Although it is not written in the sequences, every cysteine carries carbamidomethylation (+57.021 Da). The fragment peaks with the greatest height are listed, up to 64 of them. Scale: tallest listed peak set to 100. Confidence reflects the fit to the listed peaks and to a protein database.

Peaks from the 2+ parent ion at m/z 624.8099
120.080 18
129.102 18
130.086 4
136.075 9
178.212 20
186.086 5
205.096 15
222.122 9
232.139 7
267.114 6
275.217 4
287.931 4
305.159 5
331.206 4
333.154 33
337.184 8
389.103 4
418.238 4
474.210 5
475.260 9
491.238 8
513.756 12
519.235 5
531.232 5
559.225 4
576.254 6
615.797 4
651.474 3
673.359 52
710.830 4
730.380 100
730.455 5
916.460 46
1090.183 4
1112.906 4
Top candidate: FGQWGPTGSVGR 0.99
Theoretical neutral mass: 1247.6047 Da | Backbone bonds with an ion: 8 of 11 | Organism: Mycolicibacterium smegmatis | Observed mass: 1247.605 Da | Order not shown by the fragments: F1-G2, P6-T7, G11-R12
Fragment matches:
- immonium F, 120.080
- internal GQ, 186.086
- b2+, 205.096
- y2+, 232.139
- a3+, 305.159
- y3+, 331.206
- b3+, 333.154
- y7++, 337.184
- y4+, 418.238
- y5+, 475.260
- a4+, 491.238
- y10-H2O++, 513.756
- b4+, 519.235
- b5-NH3+, 559.225
- b5+, 576.254
- parent-H2O++, 615.797
- y7+, 673.359
- y8+, 730.380
- y9+, 916.460

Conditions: Material from Mycolicibacterium smegmatis was analysed. Sample details: material: cells; genotype: CarD-FLAG; treatment: anhydrotetracycline induction; dose: 1 ng/mL anhydrotetracycline; time: stationary phase (24 h); medium: Middlebrook 7H9 with 0.2% glycerol and 0.05% Tween 80; extract: anti-FLAG immunoprecipitation eluate. The proteins were cleaved with trypsin. Data were collected with HCD fragmentation on Orbitrap Fusion Lumos.